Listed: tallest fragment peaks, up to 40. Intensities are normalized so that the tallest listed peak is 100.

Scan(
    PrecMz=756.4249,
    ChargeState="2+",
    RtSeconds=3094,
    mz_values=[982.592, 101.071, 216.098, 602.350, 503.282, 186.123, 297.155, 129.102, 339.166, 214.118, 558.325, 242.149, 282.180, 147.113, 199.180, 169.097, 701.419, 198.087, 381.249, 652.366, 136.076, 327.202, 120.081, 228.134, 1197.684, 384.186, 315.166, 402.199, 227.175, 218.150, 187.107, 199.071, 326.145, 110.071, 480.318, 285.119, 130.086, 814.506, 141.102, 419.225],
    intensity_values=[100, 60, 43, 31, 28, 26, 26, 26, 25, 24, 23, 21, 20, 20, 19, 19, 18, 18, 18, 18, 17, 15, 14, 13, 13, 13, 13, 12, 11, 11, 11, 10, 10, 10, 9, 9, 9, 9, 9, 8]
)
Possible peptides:
  VSQSQPALVVGDIAK 99%
Modified residues: none
Molecular formula: C66H114N18O22
Calculated mass: 1510.8355 Da
Explained intensity: 65%
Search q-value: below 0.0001
Precursor neutral mass: 1510.835 Da
Order not fixed by the main ion series: V1-S2, P6-A7, G11-I13
Assigned peaks: 147.113 = y1; 218.150 = y2; 503.282 = y5; 602.350 = y6; 701.419 = y7; 814.506 = y8; 982.592 = y10; 1197.684 = y12; 187.107 = b2; 315.166 = b3; 402.199 = b4; 129.102 = y1-H2O; 130.086 = y1-NH3; 169.097 = b2-H2O; 297.155 = b3-H2O; 384.186 = b4-H2O; 198.087 = internal SQ-H2O; 216.098 = internal SQ; 282.180 = internal PAL; 381.249 = internal PALV; 480.318 = internal PALVV; 101.071 = imm Q

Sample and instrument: Organism of origin: Drosophila melanogaster. The digest was prepared with trypsin. Spectra were acquired by HCD fragmentation; the instrument was Q Exactive.